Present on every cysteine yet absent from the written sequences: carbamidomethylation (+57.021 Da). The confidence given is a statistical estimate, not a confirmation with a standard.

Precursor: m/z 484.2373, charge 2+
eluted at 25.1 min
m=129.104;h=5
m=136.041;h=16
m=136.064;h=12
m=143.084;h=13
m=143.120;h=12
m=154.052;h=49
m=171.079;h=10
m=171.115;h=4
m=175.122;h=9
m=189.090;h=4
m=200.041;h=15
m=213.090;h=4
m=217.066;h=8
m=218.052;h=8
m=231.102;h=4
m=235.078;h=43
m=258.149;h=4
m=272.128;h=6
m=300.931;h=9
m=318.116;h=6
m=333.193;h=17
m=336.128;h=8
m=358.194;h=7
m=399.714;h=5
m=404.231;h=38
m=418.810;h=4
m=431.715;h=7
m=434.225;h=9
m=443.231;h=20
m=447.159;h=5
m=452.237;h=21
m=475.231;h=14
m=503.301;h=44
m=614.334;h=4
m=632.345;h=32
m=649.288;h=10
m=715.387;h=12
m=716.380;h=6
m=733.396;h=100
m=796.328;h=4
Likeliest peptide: SM[Oxidation]TEVAGTR
Confidence: 0.99
Other candidates: n/a
Modifications: oxidation on M2; Elemental formula: C37H66N12O16S; Backbone bonds with an ion: 6 of 8; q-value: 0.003; Neutral mass: 966.460 Da; Peptide ends: one end was not made by the enzyme
Peak assignments: y1 175.12; y3 333.19; y4 404.23; y5 503.30; y6 632.35; y7 733.40; b2 235.08; b3 336.13; y6-H2O 614.33; y7-H2O 715.39; y7-H2O 2+ 358.19; y8-H2O 2+ 431.72; b2-CH4SO 171.08; b2-H2O 217.07; b3-CH4SO 272.13; b3-H2O 318.12; b4-H2O 447.16; prec-CH4SO 2+ 452.24; prec-H2O 2+ 475.23; int VA-CO 143.12; int VA 171.12; int TE-H2O 213.09; int TE 231.10

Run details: Sample conditions: material: bacterial cells; medium: meat simulation medium; time: exponential growth phase. Protein digestion was performed with trypsin. Recorded with HCD fragmentation (instrument: Q Exactive HF-X).